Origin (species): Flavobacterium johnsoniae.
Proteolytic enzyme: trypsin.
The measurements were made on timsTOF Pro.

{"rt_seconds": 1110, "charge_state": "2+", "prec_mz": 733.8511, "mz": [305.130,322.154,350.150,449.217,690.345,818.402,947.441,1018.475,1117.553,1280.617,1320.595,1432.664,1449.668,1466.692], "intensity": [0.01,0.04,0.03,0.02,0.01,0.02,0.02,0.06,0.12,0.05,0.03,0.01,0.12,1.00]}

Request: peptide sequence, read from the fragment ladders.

Precursor m/z = 733.8511, charge = 2+, neutral mass = 1465.688 Da.

Stepping through the y ions from the C-terminus, beginning from water plus a proton (19.018):
y? 690.345: +671.327 = residues left unassigned
y? 818.402: +128.057 = Q
y? 947.441: +129.039 = E
y? 1018.475: +71.034 = A
y? 1117.553: +99.078 = V
y? 1280.617: +163.064 = Y
From the end of the y ladder to the whole peptide (MH+): 186.08 = W

b ladder, read from the N-terminal end, beginning with a proton (1.007):
b2 350.150: +349.143 = possibly W + Y (order not shown)
b3 449.217: +99.067 = V
b? 1320.595: +871.378 = residues left unassigned
MH+ less water exceeds the last b ion by 128.09, corresponding to K

Given the precursor mass, the b ion at 1320.595 and the y ion at 690.345 break bonds that are 543.24 apart: residues left unassigned

Result: WYVAEQ[gap 543.24]K, incomplete where a mass is shown.

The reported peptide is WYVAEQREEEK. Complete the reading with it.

REEE weighs 543.229, for the gap of 543.24.
Peptide mass: 1465.684 Da (calculated).

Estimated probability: 0.99
Ion assignments:
322.154,a2
350.150,b2
449.217,b3
690.345,y5
818.402,y6
947.441,y7
1018.475,y8
1117.553,y9
1280.617,y10
1320.595,b10
1466.692,precursor